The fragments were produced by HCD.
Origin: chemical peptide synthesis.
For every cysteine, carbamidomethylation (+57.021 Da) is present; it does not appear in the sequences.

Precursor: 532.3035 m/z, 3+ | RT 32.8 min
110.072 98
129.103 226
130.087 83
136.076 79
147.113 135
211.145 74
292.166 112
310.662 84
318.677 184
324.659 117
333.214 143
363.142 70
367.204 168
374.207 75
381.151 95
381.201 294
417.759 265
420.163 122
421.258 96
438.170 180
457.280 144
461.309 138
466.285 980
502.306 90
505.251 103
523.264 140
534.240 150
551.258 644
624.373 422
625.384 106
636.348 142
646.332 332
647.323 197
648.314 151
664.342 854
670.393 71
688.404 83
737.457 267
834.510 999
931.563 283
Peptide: ENHGLLPPLYKSVK
Posterior probability: 99%
Other contenders: none close
Modifications: none | Share of listed intensity explained: 85% | Measured neutral mass: 1593.889 Da | Residues the ladder does not order: E1-H3, S12-V13
Identified fragments:
| m/z | ion |
|---|---|
| 147.113 | y1+ +K |
| 333.214 | y3+ +SV |
| 461.309 | y4+ +K |
| 624.373 | y5+ +Y |
| 737.457 | y6+ +L |
| 834.510 | y7+ +P |
| 417.759 | y7++ |
| 931.563 | y8+ +P |
| 466.285 | y8++ |
| 381.151 | b3+ +ENH |
| 438.170 | b4+ +G |
| 551.258 | b5+ +L |
| 664.342 | b6+ +L |
| 381.201 | b7++ +P |
| 129.103 | y1-H2O+ |
| 130.087 | y1-NH3+ |
| 457.280 | y8-H2O++ |
| 363.142 | b3-H2O+ |
| 420.163 | b4-H2O+ |
| 646.332 | b6-H2O+ |
| 523.264 | a5+ |
| 636.348 | a6+ |
| 211.145 | internal LP |
| 292.166 | internal YK |
| 374.207 | internal PLY |
| 421.258 | internal HGLL |
| 502.306 | internal PLYK |
| 688.404 | internal PLYKSV |
| 110.072 | Imm-H |
| 136.076 | Imm-Y |